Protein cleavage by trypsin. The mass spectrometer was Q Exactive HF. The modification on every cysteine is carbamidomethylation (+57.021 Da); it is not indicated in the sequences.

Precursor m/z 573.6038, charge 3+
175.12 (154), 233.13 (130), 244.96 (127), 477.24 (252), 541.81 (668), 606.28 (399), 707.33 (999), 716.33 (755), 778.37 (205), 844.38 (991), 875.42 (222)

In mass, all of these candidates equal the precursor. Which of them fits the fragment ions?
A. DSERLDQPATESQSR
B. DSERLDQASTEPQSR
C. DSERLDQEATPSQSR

Result: A, DSERLDQPATESQSR. b and y ions matched in the spectrum: 8 for A, 4 for B and 5 for C.

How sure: 0.99
Fragment annotation: [(175.12, "y1"), (477.24, "y4"), (606.28, "y5"), (707.33, "y6"), (716.33, "b6"), (778.37, "y7"), (844.38, "b7"), (875.42, "y8")]